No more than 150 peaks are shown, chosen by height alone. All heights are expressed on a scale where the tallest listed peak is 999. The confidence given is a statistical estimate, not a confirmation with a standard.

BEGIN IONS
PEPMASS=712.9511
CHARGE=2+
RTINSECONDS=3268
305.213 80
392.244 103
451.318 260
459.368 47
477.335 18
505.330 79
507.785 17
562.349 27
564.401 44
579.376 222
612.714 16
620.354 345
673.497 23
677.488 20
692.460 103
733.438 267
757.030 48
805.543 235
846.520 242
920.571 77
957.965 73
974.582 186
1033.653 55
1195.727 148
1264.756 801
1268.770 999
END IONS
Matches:
1. [TMTpro]-SIDLIQK[TMTpro], fair, 75%
2. [TMTpro]-SIDLLQK[TMTpro], speculative, 10%
3. [TMTpro]-SIDILQK[TMTpro], speculative, 10%
Measured neutral mass: 1423.888 Da
Annotation, taking the likeliest candidate: b3 at 620.354, b4 at 733.438, y1 at 451.318, b5 at 846.520, y4 at 805.543, y2 at 579.376, b6 at 974.582, b1 at 392.244, y3 at 692.460, tag ion at 305.213, b2 at 505.330, y5 at 920.571, y6 at 1033.653, y2-NH3 at 562.349, a2 at 477.335

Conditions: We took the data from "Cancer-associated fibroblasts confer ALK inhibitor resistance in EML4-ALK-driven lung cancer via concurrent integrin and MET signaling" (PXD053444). Organism of origin: Homo sapiens. Conditions of this sample: run type: fraction series; extract: whole proteome (no phospho-enrichment); tmt channels: vehicle (DMSO) or ALK inhibitor (AL1), monoculture or coculture with fibroblasts, 4 replicates each; fraction: 19. Digestion: trypsin. The mass spectrometer used for acquisition was Q Exactive.